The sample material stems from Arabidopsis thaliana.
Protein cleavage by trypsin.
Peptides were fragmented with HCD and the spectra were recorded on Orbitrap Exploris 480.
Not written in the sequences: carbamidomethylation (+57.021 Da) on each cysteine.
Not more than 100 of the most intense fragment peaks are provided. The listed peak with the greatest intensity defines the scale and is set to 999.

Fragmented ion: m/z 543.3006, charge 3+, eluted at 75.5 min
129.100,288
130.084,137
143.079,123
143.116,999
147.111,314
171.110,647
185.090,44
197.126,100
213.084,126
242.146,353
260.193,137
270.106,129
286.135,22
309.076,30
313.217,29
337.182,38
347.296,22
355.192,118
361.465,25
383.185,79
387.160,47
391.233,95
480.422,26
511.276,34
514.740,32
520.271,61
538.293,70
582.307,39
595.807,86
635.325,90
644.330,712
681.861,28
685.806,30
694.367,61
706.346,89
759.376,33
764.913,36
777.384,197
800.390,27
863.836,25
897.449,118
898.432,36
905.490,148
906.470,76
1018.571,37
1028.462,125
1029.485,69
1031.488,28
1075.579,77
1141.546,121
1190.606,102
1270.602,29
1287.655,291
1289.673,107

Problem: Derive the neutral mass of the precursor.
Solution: 1626.880 Da, which is the difference m/z − 1.00728 multiplied by 3.

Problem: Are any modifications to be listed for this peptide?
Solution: No modifications to list.

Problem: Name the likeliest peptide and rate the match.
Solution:
1) VAAVPDGLKAWEMLK, very strong, 99%

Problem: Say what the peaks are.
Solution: 129.100 is y1-H2O; 130.084 is y1-NH3; 143.079 is int. AA; 143.116 is a2; 147.111 is y1; 171.110 is b2; 185.090 is int. PD-CO; 197.126 is int. VP; 213.084 is int. PD; 242.146 is b3; 260.193 is y2; 270.106 is int. PDG; 286.135 is int. DGL; 313.217 is int. LKA; 383.185 is int. AVPD; 387.160 is int. AWE; 391.233 is y3; 511.276 is int. PDGLK; 520.271 is y4; 538.293 is y9^2; 595.807 is y10^2; 635.325 is y11-H2O^2; 644.330 is y11^2; 706.346 is y5; 759.376 is y6-H2O; 777.384 is y6; 1018.571 is y8; 1075.579 is y9; 1190.606 is y10; 1287.655 is y11

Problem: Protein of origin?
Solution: Two-component response regulator-like APRR5 (APRR5, Q6LA42), residues 76 to 90 (other genes whose proteins hold it: 3).

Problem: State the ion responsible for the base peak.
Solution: Peak m/z 143.116 -> a2: the first 2 residues (VA), charge 1+, minus CO.

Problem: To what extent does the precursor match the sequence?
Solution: Referenced to the computed m/z of 543.3007, the error is -0.2 ppm.